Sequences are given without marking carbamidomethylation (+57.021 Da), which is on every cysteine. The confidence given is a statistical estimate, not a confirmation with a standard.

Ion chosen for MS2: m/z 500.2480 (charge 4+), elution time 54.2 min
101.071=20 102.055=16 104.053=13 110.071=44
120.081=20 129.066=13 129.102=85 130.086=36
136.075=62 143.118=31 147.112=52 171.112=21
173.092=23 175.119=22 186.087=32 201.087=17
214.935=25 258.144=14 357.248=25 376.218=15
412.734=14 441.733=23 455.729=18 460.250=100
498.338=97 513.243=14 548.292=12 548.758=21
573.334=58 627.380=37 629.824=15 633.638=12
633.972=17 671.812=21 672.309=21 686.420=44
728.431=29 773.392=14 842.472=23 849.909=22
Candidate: VAETFRPAHADYTYTQK, probability 0.90
Formula: C90H132N24O28; Monoisotopic mass: 1996.9643 Da; Mass error: -0.7 ppm; Share of listed intensity explained: 39%; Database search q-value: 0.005
Assignments: 147.112 [y1], 376.218 [y3], 849.909 [y14++], 633.638 [y16+++], 171.112 [b2], 129.102 [y1-H2O], 130.086 [y1-NH3], 258.144 [y2-NH3], 143.118 [a2], 101.071 [Q immonium], 102.055 [E immonium], 110.071 [H immonium], 120.081 [F immonium], 136.075 [Y immonium], 633.972 [y16+++ isotope]
Probable second peptide in the scan: ASNTEPLLR/2 at m/z 500.77, with 175.119 [y1], 498.338 [y4], 627.380 [y5], 728.431 [y6], 842.472 [y7]

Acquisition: Experimental condition: organism: microbial mat metagenome (Epsilon- and Gammaproteobacteria); material: filamentous microbial biofilm; setting: shallow-water marine gas vent, about 3 m depth; extract: total protein, Laemmli buffer and urea, in-gel trypsin digest; method: label-free nanoLC-MS/MS, C18, Q Exactive HF, data-dependent acquisition. Peptides were produced with trypsin as the protease.